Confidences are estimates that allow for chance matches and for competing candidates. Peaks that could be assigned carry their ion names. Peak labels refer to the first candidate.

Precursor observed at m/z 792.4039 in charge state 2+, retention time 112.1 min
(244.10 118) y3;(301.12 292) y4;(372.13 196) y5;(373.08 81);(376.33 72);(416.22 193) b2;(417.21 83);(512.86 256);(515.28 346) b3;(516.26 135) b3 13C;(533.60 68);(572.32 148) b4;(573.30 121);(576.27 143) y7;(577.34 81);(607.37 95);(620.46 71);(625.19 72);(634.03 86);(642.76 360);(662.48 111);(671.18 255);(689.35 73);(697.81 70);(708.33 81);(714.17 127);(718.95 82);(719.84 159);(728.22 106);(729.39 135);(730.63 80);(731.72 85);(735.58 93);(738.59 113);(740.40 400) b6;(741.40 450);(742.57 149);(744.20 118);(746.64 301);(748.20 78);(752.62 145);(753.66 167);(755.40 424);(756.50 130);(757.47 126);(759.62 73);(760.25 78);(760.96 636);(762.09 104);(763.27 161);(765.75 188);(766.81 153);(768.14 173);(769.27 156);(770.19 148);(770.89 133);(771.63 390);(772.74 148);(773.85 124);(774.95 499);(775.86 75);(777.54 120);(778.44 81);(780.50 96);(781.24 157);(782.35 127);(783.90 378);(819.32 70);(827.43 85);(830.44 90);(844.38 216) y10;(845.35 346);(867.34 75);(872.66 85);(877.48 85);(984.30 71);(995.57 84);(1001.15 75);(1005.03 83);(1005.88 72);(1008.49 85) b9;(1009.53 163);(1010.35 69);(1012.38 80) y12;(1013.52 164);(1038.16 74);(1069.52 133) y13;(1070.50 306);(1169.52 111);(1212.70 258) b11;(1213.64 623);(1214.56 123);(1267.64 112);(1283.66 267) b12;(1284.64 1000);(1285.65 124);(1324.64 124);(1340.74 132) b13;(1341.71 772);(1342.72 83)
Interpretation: (tmt)-GEVGPAGPNGFAGPAG, confident, 99%
PTMs: a TMT 6/10/11-plex tag on the N-terminus
Calculated monoisotopic mass: 1582.7943 Da
Mass error: -0.6 ppm
Share of listed intensity explained: 18%
Cleavages seen: 8 of 15
Protein match: Collagen alpha-2(I) chain (Col1a2, Q01149)
Residues: 721-736
Organism: Mus musculus

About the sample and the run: Derived from Mus musculus. The study tests whether alternative complement pathway factor B (Cfb) is needed for sub-RPE deposit formation in Efemp1 R345W knock-in mice, a model with features of age-related macular degeneration. Eye proteomes from aged mice of different genotypes were compared by TMT11 multiplexed quantitative proteomics. All runs are fractions of one pooled labelled sample. The protease here was trypsin. Spectra were recorded on Orbitrap Fusion Lumos using CID fragmentation. MS2 resolution: low (0.5 m/z tolerance).